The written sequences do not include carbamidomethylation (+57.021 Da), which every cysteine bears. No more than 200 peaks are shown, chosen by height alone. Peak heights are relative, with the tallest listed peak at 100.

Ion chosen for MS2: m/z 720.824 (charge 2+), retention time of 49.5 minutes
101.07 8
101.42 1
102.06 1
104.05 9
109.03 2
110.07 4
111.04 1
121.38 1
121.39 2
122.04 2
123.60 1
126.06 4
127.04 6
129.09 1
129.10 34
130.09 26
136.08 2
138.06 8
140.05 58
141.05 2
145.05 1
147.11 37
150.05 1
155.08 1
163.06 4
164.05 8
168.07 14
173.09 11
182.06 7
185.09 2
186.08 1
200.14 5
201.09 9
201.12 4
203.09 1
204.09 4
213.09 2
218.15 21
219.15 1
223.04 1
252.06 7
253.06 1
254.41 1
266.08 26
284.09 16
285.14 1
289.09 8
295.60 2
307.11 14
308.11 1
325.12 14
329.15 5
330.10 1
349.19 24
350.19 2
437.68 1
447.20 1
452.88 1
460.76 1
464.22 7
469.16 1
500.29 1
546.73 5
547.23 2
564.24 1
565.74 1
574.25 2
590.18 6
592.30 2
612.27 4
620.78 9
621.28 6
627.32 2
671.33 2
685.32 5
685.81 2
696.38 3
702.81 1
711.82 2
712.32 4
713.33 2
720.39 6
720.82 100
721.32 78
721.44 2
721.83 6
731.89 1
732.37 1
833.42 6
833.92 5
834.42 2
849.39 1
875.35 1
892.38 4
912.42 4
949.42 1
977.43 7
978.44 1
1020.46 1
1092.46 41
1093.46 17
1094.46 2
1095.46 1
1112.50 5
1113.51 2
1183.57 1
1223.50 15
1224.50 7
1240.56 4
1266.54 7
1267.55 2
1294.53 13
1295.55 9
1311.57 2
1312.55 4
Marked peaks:
m/z 147.11: y1 +K
m/z 218.15: y2 +A
m/z 349.19: y3 +M
m/z 464.22: y4 +D
m/z 912.42: y7 +RYE
m/z 1112.50: y9 +AE
m/z 1240.56: y10 +Q
m/z 620.78: y10++
m/z 201.09: b2 +AE
m/z 329.15: b3 +Q
m/z 977.43: b8
m/z 1092.46: b9 +D
m/z 546.73: b9++
m/z 1223.50: b10 +M
m/z 1294.53: b11 +A
m/z 129.10: y1-H2O
m/z 130.09: y1-NH3
m/z 200.14: y2-H2O
m/z 201.12: y2-NH3
m/z 612.27: y10-NH3++
m/z 173.09: a2
m/z 1266.54: a11
m/z 711.82: precursor-H2O++
m/z 712.32: precursor-NH3++
m/z 720.82: precursor++
m/z 203.09: MA internal
m/z 564.24: RYED internal
m/z 101.07: Q immonium
m/z 102.06: E immonium
m/z 104.05: M immonium
m/z 136.08: Y immonium
m/z 219.15: y2 iso1
m/z 350.19: y3 iso1
m/z 547.23: b9++ iso1
m/z 621.28: y10++ iso1
m/z 721.32: precursor++ iso1
m/z 721.83: precursor++ iso2
m/z 978.44: b8 iso1
m/z 1093.46: b9 iso1
m/z 1094.46: b9 iso2
m/z 1095.46: b9 iso3
m/z 1113.51: y9 iso1
m/z 1224.50: b10 iso1
m/z 1267.55: a11 iso1
Peptide: AEQAERYEDMAK
Certainty: high, 99%
Elemental formula: C59H93N17O23S; Theoretical neutral mass: 1439.6351 Da; Matched intensity: 64%; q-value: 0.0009; From protein: 14-3-3 domain-containing protein (NEMVEDRAFT_v1g184113, A7S0E0); Residues: 14-25; Observed mass: 1439.633 Da; Termini: one end was not made by the enzyme

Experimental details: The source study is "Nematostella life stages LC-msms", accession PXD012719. Sample organism: Nematostella vectensis. Cleaved with trypsin. Fragmentation: HCD; instrument: Q Exactive.